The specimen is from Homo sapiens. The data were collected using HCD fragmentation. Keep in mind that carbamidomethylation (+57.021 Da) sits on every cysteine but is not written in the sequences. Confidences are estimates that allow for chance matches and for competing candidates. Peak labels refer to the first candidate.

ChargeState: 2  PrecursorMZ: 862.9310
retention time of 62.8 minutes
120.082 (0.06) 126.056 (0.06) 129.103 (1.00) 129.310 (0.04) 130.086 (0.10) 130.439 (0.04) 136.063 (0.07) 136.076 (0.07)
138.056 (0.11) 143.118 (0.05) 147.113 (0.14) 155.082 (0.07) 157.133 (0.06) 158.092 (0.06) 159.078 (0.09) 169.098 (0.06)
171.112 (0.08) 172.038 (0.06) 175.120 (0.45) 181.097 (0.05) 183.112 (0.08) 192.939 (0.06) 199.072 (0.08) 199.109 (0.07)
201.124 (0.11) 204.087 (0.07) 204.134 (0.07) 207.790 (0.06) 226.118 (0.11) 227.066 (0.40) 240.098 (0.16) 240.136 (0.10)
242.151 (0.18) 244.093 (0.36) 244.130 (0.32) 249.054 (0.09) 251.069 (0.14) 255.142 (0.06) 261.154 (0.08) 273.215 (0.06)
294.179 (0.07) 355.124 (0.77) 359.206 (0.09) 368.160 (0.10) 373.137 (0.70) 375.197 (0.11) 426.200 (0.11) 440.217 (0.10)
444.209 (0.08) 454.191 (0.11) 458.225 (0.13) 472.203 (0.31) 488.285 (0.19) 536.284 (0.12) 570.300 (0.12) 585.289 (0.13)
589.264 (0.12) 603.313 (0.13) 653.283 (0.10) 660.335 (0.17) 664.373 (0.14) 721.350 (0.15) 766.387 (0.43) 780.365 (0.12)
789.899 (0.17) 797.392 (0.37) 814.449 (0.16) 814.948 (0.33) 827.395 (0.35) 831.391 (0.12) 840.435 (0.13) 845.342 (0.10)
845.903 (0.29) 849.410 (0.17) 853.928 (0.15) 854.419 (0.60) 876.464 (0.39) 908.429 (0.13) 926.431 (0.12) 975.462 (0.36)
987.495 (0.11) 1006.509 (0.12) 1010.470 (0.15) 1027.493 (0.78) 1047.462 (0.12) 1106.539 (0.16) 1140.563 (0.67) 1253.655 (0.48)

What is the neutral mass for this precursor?
With 1.00728 as the proton mass, (m/z − 1.00728) × 2 = 1723.847 Da.

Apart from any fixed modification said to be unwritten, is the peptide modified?
Modifications to report: none.

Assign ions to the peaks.
147.11 -> y1; 204.13 -> y2; 375.20 -> y4; 488.29 -> y5; 603.31 -> y6; 660.34 -> y7; 797.39 -> y8; 926.43 -> y9; 1027.49 -> y10; 1140.56 -> y11; 1253.66 -> y12; 373.14 -> b3; 472.20 -> b4; 585.29 -> b5; 129.10 -> y1-H2O; 130.09 -> y1-NH3; 780.37 -> y8-NH3; 908.43 -> y9-H2O; 1010.47 -> y10-NH3; 789.90 -> y15-NH3^2; 227.07 -> b2-H2O; 355.12 -> b3-H2O; 454.19 -> b4-H2O; 444.21 -> a4; 853.93 -> precursor-H2O^2; 854.42 -> precursor-NH3^2; 143.12 -> int. LG-CO; 171.11 -> int. LG; 244.09 -> int. DQ; 368.16 -> int. TEH

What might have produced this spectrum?
EDQVLITEHGDLGNGK
Reliability: high

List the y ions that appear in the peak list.
y1, y2, y4, y5, y6, y7, y8, y9, y10, y11 and y12.

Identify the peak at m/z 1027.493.
The peak at m/z 1027.493 is y10: the last 10 residues (TEHGDLGNGK), charge 1+.